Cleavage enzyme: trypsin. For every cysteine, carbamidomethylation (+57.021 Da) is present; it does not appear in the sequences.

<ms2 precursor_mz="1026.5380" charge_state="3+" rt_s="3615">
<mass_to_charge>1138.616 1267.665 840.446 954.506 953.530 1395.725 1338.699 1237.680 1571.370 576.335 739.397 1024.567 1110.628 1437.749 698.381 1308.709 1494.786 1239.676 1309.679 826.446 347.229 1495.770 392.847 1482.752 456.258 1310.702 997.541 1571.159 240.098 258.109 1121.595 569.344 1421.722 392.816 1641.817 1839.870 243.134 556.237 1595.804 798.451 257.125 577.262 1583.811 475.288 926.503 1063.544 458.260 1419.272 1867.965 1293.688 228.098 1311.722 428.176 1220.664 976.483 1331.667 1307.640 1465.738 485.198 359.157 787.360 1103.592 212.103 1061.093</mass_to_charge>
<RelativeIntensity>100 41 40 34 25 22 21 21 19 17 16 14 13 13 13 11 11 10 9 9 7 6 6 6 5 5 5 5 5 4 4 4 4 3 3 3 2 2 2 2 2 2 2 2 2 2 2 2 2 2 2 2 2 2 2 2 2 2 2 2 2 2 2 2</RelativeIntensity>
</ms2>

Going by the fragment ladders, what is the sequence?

The precursor at m/z 1026.5380 with charge 3+ has a neutral mass of 3076.592 Da.

y ions, from the C-terminus, starting at water plus a proton (19.018):
y 347.229: +328.211 = unidentified residues
y 475.288: +128.059 = Q
y 576.335: +101.047 = T
y 739.397: +163.062 = Y
y 840.446: +101.049 = T
y 953.530: +113.084 = L/I
y 1024.567: +71.037 = A
y 1237.680: +213.113 = possibly G + R, or N + V
y 1308.709: +71.029 = A
y 1437.749: +129.040 = E
y 1494.786: +57.037 = G
From the last y ion up to MH+: 1582.81 = unidentified residues

For the b series, read from the N-terminus and start from a proton (1.007):
b 456.258: +455.251 = unidentified residues
b 569.344: +113.086 = L/I
b 698.381: +129.037 = E
b 826.446: +128.065 = Q
b 954.506: +128.060 = Q
b 1138.616: +184.110 = possibly A + L/I
b 1267.665: +129.049 = E
b 1338.699: +71.034 = A
b 1395.725: +57.026 = G
b 1482.752: +87.027 = S
b 1583.811: +101.059 = T

So far the sequence reads [gap 455.251]LEQQ[gap 184.110]EAGSTGEA[gap 213.113]ALTYTQ[gap 328.211], with masses in place of the unread parts. Any L could be I.

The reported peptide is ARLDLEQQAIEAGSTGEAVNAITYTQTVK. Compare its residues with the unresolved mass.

The gap of 455.251 is ARLD, calculated 455.249.
The gap of 184.110 is AI, calculated 184.121.
The gap of 213.113 is VN, calculated 213.111.
The gap of 328.211 is TVK, calculated 328.211.
The whole peptide comes to 3076.568 Da, against 3076.592 measured.

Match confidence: fairly confident
Fragment ions:
EQ-H2O internal: 240.098
LE internal: 243.134
QQ internal: 257.125
EQ internal: 258.109
y3: 347.229
TGEA internal: 359.157
b4: 456.258
y4-NH3: 458.260
y4: 475.288
b5: 569.344
y5: 576.335
b6: 698.381
y6: 739.397
a7: 798.451
b7: 826.446
y7: 840.446
a8: 926.503
y8: 953.530
b8: 954.506
y9: 1024.567
a10: 1110.628
b10-NH3: 1121.595
b10: 1138.616
y11-NH3: 1220.664
y11: 1237.680
a11: 1239.676
b11: 1267.665
y12: 1308.709
a12: 1310.702
b12: 1338.699
b13: 1395.725
y13: 1437.749
b14-NH3: 1465.738
b14: 1482.752
y14: 1494.786
b15: 1583.811